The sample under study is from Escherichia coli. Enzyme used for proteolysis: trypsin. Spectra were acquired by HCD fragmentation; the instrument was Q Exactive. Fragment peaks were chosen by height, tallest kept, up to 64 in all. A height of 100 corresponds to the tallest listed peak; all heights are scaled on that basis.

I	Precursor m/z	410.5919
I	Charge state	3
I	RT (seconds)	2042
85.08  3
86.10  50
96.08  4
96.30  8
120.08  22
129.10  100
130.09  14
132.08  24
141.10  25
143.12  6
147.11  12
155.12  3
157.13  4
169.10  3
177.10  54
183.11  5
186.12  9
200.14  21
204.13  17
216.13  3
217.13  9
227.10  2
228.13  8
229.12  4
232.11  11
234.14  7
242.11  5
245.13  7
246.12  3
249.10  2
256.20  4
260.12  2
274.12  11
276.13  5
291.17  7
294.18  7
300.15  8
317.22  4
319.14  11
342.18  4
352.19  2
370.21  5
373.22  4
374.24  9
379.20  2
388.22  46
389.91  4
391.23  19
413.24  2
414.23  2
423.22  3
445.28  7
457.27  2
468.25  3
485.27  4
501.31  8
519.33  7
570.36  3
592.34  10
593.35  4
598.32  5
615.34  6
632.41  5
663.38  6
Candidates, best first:
1. [Carbamidomethyl]-KIDAIIKPFK | leaning
2. K[Carbamidomethyl]IDAIIKPFK | doubtful
These differ only in where the modification sits.
Protein match: Nitrogen regulatory protein P-II 1 (glnB, P0A9Z3); Residues: 3-12
Annotation (first sequence):
imm(L/I)	86.10
imm(F)	120.08
y1-H2O	129.10
y1-NH3	130.09
b2-H2O++	141.10
y1	147.11
b1	186.12
b5-NH3++	291.17
y2	294.18
int(IDA)	300.15
y3-H2O	373.22
y3	391.23
int(IDAI)	413.24
b3	414.23
y8-H2O++	457.27
b4-NH3	468.25
b4	485.27
y4	519.33
y5	632.41